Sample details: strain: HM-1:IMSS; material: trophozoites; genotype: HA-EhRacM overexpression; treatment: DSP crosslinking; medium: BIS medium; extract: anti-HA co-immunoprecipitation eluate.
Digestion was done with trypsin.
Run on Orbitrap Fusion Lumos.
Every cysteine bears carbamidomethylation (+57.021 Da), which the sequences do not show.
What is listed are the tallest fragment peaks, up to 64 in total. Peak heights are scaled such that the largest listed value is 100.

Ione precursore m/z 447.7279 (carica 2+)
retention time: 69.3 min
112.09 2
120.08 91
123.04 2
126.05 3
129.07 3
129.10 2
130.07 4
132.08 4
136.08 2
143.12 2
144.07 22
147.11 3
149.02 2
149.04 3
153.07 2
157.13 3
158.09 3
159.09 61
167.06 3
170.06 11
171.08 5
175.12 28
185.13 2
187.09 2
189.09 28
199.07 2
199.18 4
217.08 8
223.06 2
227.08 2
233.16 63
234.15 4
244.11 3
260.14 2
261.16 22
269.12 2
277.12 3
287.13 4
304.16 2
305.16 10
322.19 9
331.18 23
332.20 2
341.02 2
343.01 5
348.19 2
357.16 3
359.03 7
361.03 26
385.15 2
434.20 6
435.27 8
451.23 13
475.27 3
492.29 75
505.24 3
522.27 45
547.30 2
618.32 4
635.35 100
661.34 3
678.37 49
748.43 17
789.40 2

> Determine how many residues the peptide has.
Number of residues: 7.

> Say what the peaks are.
| m/z | ion |
|---|---|
| 112.09 | imm R-NH3 |
| 120.08 | imm F |
| 158.09 | y1-NH3 |
| 159.09 | imm W |
| 175.12 | y1 |
| 189.09 | a2 |
| 199.07 | b2-H2O |
| 217.08 | b2 |
| 233.16 | int. IF-CO |
| 244.11 | int. WG |
| 261.16 | int. IF |
| 305.16 | y2-NH3 |
| 322.19 | y2 |
| 331.18 | y5-NH3++ |
| 385.15 | b3-H2O |
| 435.27 | y3 |
| 475.27 | y4-NH3 |
| 492.29 | y4 |
| 661.34 | y5-NH3 |
| 678.37 | y5 |

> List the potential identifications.
DTWGIFR
ID confidence: 0.99

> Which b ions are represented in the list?
b2.

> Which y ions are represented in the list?
y1, y2, y3, y4 and y5.